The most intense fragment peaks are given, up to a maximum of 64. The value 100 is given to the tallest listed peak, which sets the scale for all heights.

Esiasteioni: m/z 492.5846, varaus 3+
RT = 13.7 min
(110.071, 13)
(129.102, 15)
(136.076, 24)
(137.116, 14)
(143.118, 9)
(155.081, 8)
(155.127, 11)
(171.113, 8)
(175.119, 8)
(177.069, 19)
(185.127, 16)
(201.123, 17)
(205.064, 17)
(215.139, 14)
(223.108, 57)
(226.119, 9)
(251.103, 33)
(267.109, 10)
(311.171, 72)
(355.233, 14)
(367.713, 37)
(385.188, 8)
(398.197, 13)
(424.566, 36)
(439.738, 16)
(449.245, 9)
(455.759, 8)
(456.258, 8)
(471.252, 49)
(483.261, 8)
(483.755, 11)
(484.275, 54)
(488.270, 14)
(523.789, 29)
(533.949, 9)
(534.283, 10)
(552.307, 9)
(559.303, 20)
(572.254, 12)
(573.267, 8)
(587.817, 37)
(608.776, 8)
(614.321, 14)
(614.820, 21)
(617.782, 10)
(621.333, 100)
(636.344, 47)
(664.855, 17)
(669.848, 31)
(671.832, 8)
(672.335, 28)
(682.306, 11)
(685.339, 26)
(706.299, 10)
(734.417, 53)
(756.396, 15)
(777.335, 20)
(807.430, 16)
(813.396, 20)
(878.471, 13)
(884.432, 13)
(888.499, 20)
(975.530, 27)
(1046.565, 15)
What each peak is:
  155.13 y1 +K(+8)
  888.50 y8
  975.53 y9 +S
  488.27 y9^2
  1046.57 y10 +A
  523.79 y10^2
  559.30 y11^2 +A
  587.82 y12^2 +G
  636.34 y13^2 +P
  424.57 y13^3
  664.86 y14^2 +G
  205.06 b2 +M(ox)G
  137.12 y1-H2O
  177.07 a2
  471.25 prec-CH4SO^3
  226.12 int PGA
First choice: M(ox)GPGAASGGER(+10)PNLK(+8)
How sure: confident
Theoretical neutral mass: 1474.7317 Da
Intensity explained: 29%
Backbone bonds with an ion: 8 of 14
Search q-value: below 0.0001
Residues the ladder does not order: G8-L14

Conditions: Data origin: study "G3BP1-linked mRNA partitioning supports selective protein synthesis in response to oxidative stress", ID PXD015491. The sample under study is from Homo sapiens. Experimental condition: strain: PC-3; material: cells; extract: streptavidin pull-down of APEX-biotinylated proteins; silac mix: light empty-vector APEX control and heavy APEX-G3BP1. The digest was prepared with trypsin. Mass spectrometer Orbitrap Fusion Lumos, fragmentation HCD.